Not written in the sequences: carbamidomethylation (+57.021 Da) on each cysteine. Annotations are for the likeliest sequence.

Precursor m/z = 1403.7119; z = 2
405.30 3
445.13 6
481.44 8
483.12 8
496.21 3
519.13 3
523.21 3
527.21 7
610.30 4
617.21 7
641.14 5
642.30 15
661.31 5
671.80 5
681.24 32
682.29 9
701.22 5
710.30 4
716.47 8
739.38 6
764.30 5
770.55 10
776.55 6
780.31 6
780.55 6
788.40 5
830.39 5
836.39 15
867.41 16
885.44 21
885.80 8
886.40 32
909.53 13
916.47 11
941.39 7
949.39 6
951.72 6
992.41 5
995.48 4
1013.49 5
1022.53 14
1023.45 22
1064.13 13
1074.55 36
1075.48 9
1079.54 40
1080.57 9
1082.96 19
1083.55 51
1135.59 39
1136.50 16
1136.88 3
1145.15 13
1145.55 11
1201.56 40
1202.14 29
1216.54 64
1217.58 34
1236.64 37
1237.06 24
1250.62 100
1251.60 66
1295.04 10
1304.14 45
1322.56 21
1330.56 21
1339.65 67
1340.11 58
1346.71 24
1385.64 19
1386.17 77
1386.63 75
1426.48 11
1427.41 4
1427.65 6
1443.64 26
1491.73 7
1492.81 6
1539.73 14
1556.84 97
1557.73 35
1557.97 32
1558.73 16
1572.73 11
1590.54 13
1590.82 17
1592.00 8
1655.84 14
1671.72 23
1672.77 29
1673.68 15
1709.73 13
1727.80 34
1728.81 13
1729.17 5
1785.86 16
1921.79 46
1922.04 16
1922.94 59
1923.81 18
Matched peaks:
405.30	y4
681.24	y6
780.55	y7
1079.54	y10
1216.54	y11
1443.64	y13
1556.84	y14
1671.72	y15
836.39	y15++
1921.79	y17
1083.55	y19++
1304.14	y24++
527.21	b6
642.30	b7
885.44	b9
1135.59	b11
1250.62	b12
1491.73	b14
1590.82	b15
1727.80	b16
1145.15	b21++
1201.56	b22++
1539.73	y14-NH3
867.41	b9-H2O
1346.71	b13-NH3
1572.73	b15-H2O
1022.53	y9 or b10
682.29	y6 isotope
1080.57	y10 isotope
1136.50	b11 isotope
1217.58	y11 isotope
1251.60	b12 isotope
1492.81	b14 isotope
1557.73	y14 isotope
1592.00	b15 isotope
1672.77	y15 isotope
1728.81	b16 isotope
Best candidate: AEVAGVDKDHLDIQVHGNQVYISGNK
Confidence in the match: 99%
Modified residues: none
Formula: C121H192N36O41
Calculated mass: 2805.4046 Da
Explained intensity: 51%
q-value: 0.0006
Taxon: Acidithiobacillus caldus
Neutral mass: 2805.409 Da

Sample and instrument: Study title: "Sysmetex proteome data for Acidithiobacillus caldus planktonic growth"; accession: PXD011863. The material is from Acidithiobacillus caldus. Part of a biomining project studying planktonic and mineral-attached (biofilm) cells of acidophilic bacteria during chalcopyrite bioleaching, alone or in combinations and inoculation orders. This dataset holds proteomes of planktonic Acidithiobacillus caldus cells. Experimental condition: material: planktonic cells. Digestion enzyme: trypsin. The data come from LTQ Orbitrap Elite. Fragments were measured at unit resolution, so match them within 0.5 m/z.